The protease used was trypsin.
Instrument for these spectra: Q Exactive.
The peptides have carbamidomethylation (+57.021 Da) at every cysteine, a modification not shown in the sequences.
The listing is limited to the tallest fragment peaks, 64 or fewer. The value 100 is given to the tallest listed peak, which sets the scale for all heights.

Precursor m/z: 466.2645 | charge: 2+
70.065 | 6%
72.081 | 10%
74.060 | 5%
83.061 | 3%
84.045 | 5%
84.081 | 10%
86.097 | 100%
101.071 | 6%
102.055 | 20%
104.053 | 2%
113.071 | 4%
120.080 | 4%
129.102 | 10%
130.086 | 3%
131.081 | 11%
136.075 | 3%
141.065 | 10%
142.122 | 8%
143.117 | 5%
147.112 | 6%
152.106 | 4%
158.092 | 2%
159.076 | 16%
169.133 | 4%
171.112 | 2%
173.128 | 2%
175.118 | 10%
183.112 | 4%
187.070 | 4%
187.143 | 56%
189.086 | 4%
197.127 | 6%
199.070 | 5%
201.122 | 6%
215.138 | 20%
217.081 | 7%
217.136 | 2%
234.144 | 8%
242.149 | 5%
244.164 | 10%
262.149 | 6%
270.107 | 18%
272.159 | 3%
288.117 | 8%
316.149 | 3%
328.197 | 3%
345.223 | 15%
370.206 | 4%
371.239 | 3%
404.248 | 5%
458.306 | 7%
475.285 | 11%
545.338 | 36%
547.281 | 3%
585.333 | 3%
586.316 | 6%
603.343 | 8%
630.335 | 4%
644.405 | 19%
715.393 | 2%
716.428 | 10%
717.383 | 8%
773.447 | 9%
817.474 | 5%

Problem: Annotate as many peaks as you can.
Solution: y1 +R at 175.118; y3 +GI at 345.223; y4 +I at 458.306; y5 +S at 545.338; y6 +V at 644.405; y7 +E at 773.447; b2 +AS at 159.076; b3 +E at 288.117; y1-NH3 at 158.092; y3-NH3 at 328.197; b2-H2O at 141.065; b3-H2O at 270.107; a2 at 131.081; internal IG-CO at 143.117; internal IG at 171.112; internal SI-CO at 173.128; internal SI-H2O at 183.112; internal SE-CO at 189.086; internal SE-H2O at 199.070; internal SI at 201.122; internal SE at 217.081; internal SEV at 316.149; immonium V at 72.081; immonium E-H2O at 84.045; immonium L/I at 86.097; immonium E at 102.055

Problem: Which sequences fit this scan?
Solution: ASEVSIGIR
How sure: firm
Probable second peptide in the scan: LTIQAGISK [z=2] - y1 at 147.112; b2 at 215.138; y2 at 234.144; y4 at 404.248; y5 at 475.285; y6 at 603.343; y7 at 716.428; y8 at 817.474